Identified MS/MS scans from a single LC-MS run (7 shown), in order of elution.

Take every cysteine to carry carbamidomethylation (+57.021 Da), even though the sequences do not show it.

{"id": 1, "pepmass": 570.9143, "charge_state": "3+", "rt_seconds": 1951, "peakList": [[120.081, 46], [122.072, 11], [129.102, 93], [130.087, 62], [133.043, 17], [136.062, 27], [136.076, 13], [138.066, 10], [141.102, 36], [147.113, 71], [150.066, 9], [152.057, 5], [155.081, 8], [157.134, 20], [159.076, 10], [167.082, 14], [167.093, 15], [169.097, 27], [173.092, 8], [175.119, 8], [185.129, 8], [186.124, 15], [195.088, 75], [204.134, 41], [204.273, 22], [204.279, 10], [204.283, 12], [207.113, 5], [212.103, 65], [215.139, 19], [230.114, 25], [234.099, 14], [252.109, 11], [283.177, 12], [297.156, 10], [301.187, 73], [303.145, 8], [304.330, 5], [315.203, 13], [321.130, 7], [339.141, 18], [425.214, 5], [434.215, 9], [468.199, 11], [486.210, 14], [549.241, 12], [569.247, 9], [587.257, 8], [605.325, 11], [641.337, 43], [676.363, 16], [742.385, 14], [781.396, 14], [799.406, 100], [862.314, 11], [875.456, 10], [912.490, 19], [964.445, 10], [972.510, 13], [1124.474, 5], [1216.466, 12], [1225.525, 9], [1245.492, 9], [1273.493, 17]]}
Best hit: HGGSFTCDDRYNPGK
Confidence: 0.99
Explained peaks: {"147.11": "y1", "204.13": "y2", "301.19": "y3", "425.21": "y7^2", "964.45": "y8", "1124.47": "y9", "1225.53": "y10", "195.09": "b2", "252.11": "b3", "339.14": "b4", "486.21": "b5", "587.26": "b6", "862.31": "b8", "129.10": "y1-H2O", "130.09": "y1-NH3", "186.12": "y2-H2O", "283.18": "y3-H2O", "234.10": "b3-H2O", "321.13": "b4-H2O", "468.20": "b5-H2O", "569.25": "b6-H2O", "167.09": "a2", "434.22": "int. RYN", "549.24": "int. DRYN", "120.08": "imm F", "133.04": "imm C(cam)", "136.08": "imm Y"}

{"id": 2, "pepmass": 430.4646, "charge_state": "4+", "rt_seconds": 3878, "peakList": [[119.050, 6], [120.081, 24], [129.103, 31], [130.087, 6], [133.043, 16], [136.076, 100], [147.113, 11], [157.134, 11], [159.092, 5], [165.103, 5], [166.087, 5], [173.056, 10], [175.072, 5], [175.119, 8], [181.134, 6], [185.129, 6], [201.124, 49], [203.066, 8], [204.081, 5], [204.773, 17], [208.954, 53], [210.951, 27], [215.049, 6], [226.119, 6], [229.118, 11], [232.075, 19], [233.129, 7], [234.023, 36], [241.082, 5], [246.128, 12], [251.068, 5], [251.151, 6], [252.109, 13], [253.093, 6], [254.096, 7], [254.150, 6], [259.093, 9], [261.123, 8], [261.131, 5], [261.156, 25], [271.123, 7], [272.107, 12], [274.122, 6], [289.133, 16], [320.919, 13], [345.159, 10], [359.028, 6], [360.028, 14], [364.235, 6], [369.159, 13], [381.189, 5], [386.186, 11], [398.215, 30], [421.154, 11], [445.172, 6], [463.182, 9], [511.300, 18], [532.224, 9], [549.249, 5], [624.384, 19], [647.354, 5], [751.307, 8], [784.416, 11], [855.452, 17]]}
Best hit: KCPYSDIACLLHNK
Confidence: 0.99
Explained peaks: {"147.11": "y1", "261.16": "y2", "398.22": "y3", "511.30": "y4", "624.38": "y5", "784.42": "y6", "855.45": "y7", "289.13": "b2", "386.19": "b3", "549.25": "b4", "751.31": "b6", "129.10": "y1-H2O", "130.09": "y1-NH3", "381.19": "y3-NH3", "271.12": "b2-H2O", "272.11": "b2-NH3", "369.16": "b3-NH3", "532.22": "b4-NH3", "345.16": "int. IAC", "364.24": "int. LLH", "421.15": "int. CPY", "463.18": "int. PYSD", "133.04": "imm C(cam)", "136.08": "imm Y"}

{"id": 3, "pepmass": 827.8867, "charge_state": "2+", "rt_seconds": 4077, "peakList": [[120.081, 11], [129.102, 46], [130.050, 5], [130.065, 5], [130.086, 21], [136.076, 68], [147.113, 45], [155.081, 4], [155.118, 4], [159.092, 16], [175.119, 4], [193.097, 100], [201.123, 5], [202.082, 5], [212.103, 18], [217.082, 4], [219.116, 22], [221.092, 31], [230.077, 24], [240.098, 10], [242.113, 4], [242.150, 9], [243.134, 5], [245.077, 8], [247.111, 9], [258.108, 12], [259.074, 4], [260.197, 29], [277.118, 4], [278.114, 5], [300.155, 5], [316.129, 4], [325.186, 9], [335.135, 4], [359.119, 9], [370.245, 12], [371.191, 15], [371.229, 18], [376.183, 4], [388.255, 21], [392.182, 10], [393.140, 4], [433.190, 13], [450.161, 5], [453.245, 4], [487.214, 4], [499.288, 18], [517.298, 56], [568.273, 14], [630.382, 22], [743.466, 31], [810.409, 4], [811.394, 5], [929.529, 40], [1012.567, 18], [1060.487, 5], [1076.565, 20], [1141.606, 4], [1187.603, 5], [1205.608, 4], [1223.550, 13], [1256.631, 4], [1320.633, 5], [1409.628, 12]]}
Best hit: GYNDEM(+15.99)GELIEQLK
Confidence: 0.99
Explained peaks: {"147.11": "y1", "260.20": "y2", "388.26": "y3", "517.30": "y4", "630.38": "y5", "743.47": "y6", "929.53": "y8", "1076.57": "y9", "1205.61": "y10", "1320.63": "y11", "221.09": "b2", "335.14": "b3", "450.16": "b4", "129.10": "y1-H2O", "130.09": "y1-NH3", "370.25": "y3-H2O", "371.23": "y3-NH3", "499.29": "y4-H2O", "1012.57": "y9-CH4SO", "1141.61": "y10-CH4SO", "1187.60": "y10-H2O", "1256.63": "y11-CH4SO", "193.10": "a2", "202.08": "int. ND-CO", "217.08": "int. DE-CO", "230.08": "int. ND", "240.10": "int. EQ-H2O", "242.15": "int. QL", "243.13": "int. EL", "245.08": "int. DE", "258.11": "int. EQ", "278.11": "int. YN", "300.16": "int. GEL", "359.12": "int. NDE", "371.19": "int. IEQ", "393.14": "int. YND", "136.08": "imm Y"}

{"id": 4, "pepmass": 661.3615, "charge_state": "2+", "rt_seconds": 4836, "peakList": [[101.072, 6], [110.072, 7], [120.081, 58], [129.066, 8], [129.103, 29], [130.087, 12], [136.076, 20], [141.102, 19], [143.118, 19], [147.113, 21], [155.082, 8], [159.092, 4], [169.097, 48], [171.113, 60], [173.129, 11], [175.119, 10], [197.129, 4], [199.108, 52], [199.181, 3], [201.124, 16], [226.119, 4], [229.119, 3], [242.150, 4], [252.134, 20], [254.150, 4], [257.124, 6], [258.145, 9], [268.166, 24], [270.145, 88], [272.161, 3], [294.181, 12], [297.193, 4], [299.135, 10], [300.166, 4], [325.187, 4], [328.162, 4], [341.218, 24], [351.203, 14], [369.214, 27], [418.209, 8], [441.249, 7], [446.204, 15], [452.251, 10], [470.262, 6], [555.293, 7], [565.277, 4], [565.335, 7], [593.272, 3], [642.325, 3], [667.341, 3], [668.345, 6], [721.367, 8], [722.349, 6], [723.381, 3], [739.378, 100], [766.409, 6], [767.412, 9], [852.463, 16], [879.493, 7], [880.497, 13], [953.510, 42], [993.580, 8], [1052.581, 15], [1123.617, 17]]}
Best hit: TPAVTLPSNFFK
Confidence: 0.99
Explained peaks: {"147.11": "y1", "294.18": "y2", "441.25": "y3", "555.29": "y4", "642.33": "y5", "739.38": "y6", "852.46": "y7", "953.51": "y8", "1052.58": "y9", "1123.62": "y10", "199.11": "b2", "270.15": "b3", "369.21": "b4", "470.26": "b5", "129.10": "y1-H2O", "130.09": "y1-NH3", "721.37": "y6-H2O", "722.35": "y6-NH3", "252.13": "b3-H2O", "351.20": "b4-H2O", "452.25": "b5-H2O", "565.34": "b6-H2O", "171.11": "a2", "242.15": "a3", "341.22": "a4", "141.10": "int. PA-CO", "169.10": "int. PA", "173.13": "int. VT-CO", "201.12": "int. VT", "254.15": "int. AVT-H2O", "268.17": "int. PAV", "272.16": "int. AVT", "299.14": "int. PSN", "446.20": "int. PSNF", "593.27": "int. PSNFF", "120.08": "imm F"}
Apparently also in the isolation window: GAAGALLVYDITR [z=2] - b2 129.07, y1 175.12, b4 257.12, b5 328.16, y5 667.34, y6 766.41, y7 879.49

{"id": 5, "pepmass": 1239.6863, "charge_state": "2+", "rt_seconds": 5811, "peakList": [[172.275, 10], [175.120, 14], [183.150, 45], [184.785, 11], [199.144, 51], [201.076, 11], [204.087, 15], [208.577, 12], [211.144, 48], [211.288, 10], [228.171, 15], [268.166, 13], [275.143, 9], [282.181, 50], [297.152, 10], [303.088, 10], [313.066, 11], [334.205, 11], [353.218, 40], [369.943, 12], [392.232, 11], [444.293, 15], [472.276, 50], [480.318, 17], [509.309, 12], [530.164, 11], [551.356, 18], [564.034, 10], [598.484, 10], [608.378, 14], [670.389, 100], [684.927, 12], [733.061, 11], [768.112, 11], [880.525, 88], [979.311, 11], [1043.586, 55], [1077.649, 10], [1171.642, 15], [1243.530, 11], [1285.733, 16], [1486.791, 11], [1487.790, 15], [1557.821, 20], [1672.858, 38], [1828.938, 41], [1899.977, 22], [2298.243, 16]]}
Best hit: VVVPLAAGVDASDLQYPIPEGVLR
Confidence: 0.99
Explained peaks: {"175.12": "y1", "444.29": "y4", "670.39": "y6", "880.53": "y8", "1043.59": "y9", "1171.64": "y10", "1486.79": "y13", "1557.82": "y14", "1672.86": "y15", "1828.94": "y17", "1899.98": "y18", "199.14": "b2", "183.15": "int. PL-CO", "211.14": "int. PL", "282.18": "int. PLA", "353.22": "int. PLAA", "509.31": "int. PLAAGV", "1487.79": "y13+i"}

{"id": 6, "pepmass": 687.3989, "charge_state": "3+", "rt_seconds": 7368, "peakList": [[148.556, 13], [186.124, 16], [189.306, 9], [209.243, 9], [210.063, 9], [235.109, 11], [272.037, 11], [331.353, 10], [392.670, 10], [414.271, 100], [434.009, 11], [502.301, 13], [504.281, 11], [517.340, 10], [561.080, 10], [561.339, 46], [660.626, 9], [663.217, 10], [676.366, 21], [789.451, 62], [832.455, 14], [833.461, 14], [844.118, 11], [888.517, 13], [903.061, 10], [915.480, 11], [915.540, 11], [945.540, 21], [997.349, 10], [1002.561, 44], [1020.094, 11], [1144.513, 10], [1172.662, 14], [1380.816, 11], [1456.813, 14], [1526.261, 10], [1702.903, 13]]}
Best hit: LKFDLTNLLNVLDFPGLK
Confidence: 0.99
Explained peaks: {"414.27": "y4", "561.34": "y5", "676.37": "y6", "789.45": "y7", "888.52": "y8", "1002.56": "y9", "504.28": "b4", "832.46": "b7", "945.54": "b8", "1172.66": "b10", "186.12": "b3-H2O^2", "833.46": "b7+i"}

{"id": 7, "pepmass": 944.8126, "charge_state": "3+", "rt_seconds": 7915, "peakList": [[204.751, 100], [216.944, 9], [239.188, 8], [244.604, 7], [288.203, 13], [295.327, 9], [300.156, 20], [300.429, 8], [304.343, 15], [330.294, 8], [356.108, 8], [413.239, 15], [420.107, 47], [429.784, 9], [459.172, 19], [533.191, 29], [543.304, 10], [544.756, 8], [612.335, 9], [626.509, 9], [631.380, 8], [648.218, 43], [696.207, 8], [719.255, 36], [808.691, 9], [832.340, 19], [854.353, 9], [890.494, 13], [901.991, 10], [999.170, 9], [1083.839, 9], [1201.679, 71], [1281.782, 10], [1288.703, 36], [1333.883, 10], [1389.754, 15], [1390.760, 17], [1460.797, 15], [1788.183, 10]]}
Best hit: (+42.01)-M(+15.99)DDLDALLADLQATSPTISTALTELR
Confidence: 0.90
Explained peaks: {"288.20": "y2", "631.38": "y5", "890.49": "y8", "1201.68": "y11", "1288.70": "y12", "1389.75": "y13", "1460.80": "y14", "420.11": "b3", "533.19": "b4", "648.22": "b5", "719.26": "b6", "832.34": "b7", "356.11": "b3-CH4SO", "300.16": "int. LDA", "413.24": "int. LDAL", "459.17": "int. DDLD", "1390.76": "y13+i"}

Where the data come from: Digest: trypsin. Tandem mass spectra were obtained on Q Exactive.